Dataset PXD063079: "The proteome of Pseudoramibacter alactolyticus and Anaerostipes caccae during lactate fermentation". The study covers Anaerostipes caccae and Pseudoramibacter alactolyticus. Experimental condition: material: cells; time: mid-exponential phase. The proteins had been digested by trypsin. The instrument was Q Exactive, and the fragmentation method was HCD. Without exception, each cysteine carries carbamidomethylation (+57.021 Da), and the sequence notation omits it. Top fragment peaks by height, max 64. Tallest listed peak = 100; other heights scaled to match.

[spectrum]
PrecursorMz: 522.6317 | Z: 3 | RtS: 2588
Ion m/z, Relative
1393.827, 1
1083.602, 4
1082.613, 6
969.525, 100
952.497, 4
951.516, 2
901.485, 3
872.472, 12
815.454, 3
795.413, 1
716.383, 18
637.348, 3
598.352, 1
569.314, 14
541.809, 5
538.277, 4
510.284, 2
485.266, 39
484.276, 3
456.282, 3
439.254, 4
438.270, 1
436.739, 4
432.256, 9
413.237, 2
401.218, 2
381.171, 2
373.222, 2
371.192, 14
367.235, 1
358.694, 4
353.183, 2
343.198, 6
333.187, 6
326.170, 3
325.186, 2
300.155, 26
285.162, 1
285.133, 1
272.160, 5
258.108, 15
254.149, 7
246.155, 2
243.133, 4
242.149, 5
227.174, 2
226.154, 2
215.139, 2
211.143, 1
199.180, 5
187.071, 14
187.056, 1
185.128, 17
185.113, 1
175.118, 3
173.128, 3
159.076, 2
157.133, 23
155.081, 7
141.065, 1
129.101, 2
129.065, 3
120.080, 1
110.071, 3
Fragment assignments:
175.118 → y_1 +R
246.155 → y_2 +A
333.187 → y_3 +S
432.256 → y_4 +V
569.314 → y_5 +H
285.162 → y_5²⁺
716.383 → y_6 +F
358.694 → y_6²⁺
815.454 → y_7 +V
872.472 → y_8 +G
436.739 → y_8²⁺
969.525 → y_9 +P
485.266 → y_9²⁺
1082.613 → y_10 +L
541.809 → y_10²⁺
598.352 → y_11²⁺ +L
185.128 → b_2 +IA
242.149 → b_3 +G
371.192 → b_4 +E
484.276 → b_5 +L
951.516 → y_9-H2O
952.497 → y_9-NH3
353.183 → b_4-H2O
157.133 → a_2
343.198 → a_4
456.282 → a_5
129.065 → internal AG
141.065 → internal SA-H2O
155.081 → internal PG
159.076 → internal SA
187.071 → internal GE
199.180 → internal LL-CO
211.143 → internal LP
215.139 → internal EL-CO
227.174 → internal LL
243.133 → internal EL
254.149 → internal PGV
258.108 → internal AGE
285.133 → internal FH
300.155 → internal GEL
367.235 → internal LPGV
401.218 → internal PGVF
413.237 → internal GELL
538.277 → internal PGVFH
637.348 → internal PGVFHV
110.071 → immonium H
120.080 → immonium F
Proposed peptide: IAGELLPGVFHVSAR [high]
Chemical formula: C72H116N20O19
Theoretical neutral mass: 1564.8726 Da
Mass error: +0.5 ppm
Matched intensity: 91%
Backbone bonds with an ion: 13 of 14
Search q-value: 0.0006
Observed mass: 1564.873 Da
Order taken from the database: I1-A2